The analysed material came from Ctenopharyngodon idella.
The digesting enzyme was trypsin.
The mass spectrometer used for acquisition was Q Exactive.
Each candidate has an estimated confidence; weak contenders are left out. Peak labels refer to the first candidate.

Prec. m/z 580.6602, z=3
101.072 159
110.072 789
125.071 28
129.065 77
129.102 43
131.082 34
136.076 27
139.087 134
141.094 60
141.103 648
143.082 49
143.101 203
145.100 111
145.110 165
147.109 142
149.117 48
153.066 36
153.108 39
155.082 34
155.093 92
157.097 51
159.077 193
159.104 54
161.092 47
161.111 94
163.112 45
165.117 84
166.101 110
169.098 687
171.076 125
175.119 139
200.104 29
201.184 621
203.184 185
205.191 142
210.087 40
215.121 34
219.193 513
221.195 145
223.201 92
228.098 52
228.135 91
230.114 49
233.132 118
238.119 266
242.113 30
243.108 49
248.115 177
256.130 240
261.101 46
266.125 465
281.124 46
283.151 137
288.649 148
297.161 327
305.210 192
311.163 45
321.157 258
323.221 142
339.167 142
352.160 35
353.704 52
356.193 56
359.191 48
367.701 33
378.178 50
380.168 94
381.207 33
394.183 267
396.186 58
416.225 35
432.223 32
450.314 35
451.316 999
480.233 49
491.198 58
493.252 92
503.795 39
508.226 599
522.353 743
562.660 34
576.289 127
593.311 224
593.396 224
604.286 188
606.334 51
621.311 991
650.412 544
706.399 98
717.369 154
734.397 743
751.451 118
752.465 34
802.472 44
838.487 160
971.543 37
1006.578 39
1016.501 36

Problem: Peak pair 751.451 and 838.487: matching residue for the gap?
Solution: Gap of 87.036 observed, consistent with residue mass 87.032 for serine (S).

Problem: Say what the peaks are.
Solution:
  451.32 y1 +K(itraq8)
  522.35 y2 +A
  593.40 y3 +A
  650.41 y4 +G
  751.45 y5 +T
  838.49 y6 +S
  1006.58 y8 +PA
  503.80 y8++
  129.07 b2 +GA
  266.13 b3 +H
  394.18 b4 +Q
  508.23 b5 +N
  621.31 b6 +I
  311.16 b6++
  734.40 b7 +I
  367.70 b7++
  416.23 b8++ +P
  248.12 b3-H2O
  491.20 b5-NH3
  604.29 b6-NH3
  717.37 b7-NH3
  359.19 b7-NH3++
  101.07 a2
  480.23 a5
  593.31 a6
  706.40 a7
  131.08 int AS-CO
  141.10 int PA-CO
  143.08 int AA
  159.08 int AS
  169.10 int PA
  200.10 int GAA
  228.14 int NI
  230.11 int TGA
  238.12 int PAS-H2O
  243.11 int QN
  256.13 int PAS
  356.19 int QNI
  380.17 int HQN
  493.25 int HQNI
  110.07 Imm-H
  305.21 whole tag

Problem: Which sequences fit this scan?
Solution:
1) GAHQNIIPASTGAAK(itraq8) (prob. 0.99)

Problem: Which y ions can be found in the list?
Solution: y1, y2, y3, y4, y5, y6 and y8.

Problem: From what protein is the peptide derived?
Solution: glyceraldehyde-3-phosphate dehydrogenase (phosphorylating) (GAPDH, F8QMS9), residues 169 to 183 (shared; other genes: 1).

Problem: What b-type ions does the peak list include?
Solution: b2, b3, b4, b5, b6, b7 and b8.